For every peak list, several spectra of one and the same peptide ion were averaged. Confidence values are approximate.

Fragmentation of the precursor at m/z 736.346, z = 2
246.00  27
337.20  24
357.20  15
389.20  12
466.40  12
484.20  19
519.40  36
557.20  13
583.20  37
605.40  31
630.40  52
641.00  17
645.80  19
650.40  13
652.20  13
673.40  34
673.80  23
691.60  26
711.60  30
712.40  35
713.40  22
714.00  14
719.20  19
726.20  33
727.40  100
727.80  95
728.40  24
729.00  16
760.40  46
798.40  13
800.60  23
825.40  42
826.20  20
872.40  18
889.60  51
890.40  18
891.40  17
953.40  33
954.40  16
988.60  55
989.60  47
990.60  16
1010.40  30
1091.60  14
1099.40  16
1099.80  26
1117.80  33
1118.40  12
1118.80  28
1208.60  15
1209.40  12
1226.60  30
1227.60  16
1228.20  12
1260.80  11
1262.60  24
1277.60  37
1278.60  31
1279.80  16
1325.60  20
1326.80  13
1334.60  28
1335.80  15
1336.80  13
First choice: HGC[+57.0215]EVEIQGSEVK
ID confidence: confident, 99%
Lower-ranked matches: none close
Modified residues: carbamidomethylation on C3
Chemical formula: C60H98N18O23S
Order not fixed by the main ion series: S10-E11
Annotation:
246.00  27 "y2"
337.20  24 "b3-H2O"
357.20  15 "?"
389.20  12 "?"
466.40  12 "?"
484.20  19 "b4"
519.40  36 "y5"
557.20  13 "?"
583.20  37 "b5"
605.40  31 "?"
630.40  52 "?"
641.00  17 "?"
645.80  19 "?"
650.40  13 "?"
652.20  13 "?"
673.40  34 "?"
673.80  23 "?"
691.60  26 "?"
711.60  30 "?"
712.40  35 "b6"
713.40  22 "?"
714.00  14 "?"
719.20  19 "?"
726.20  33 "?"
727.40  100 "precursor-H2O^2"
727.80  95 "?"
728.40  24 "?"
729.00  16 "?"
760.40  46 "y7"
798.40  13 "?"
800.60  23 "?"
825.40  42 "b7"
826.20  20 "?"
872.40  18 "y8-NH3"
889.60  51 "y8"
890.40  18 "y8 iso1"
891.40  17 "?"
953.40  33 "b8"
954.40  16 "b8 iso1"
988.60  55 "y9"
989.60  47 "?"
990.60  16 "?"
1010.40  30 "b9"
1091.60  14 "?"
1099.40  16 "?"
1099.80  26 "?"
1117.80  33 "y10"
1118.40  12 "?"
1118.80  28 "?"
1208.60  15 "b11-H2O"
1209.40  12 "b11-H2O iso1"
1226.60  30 "b11"
1227.60  16 "b11 iso1"
1228.20  12 "?"
1260.80  11 "?"
1262.60  24 "?"
1277.60  37 "y11"
1278.60  31 "y11 iso1"
1279.80  16 "?"
1325.60  20 "b12"
1326.80  13 "?"
1334.60  28 "y12"
1335.80  15 "?"
1336.80  13 "?"

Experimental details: Species sampled: Danio rerio. The fragments were produced by CID. Fragment masses are of low resolution, good to about 0.5 m/z.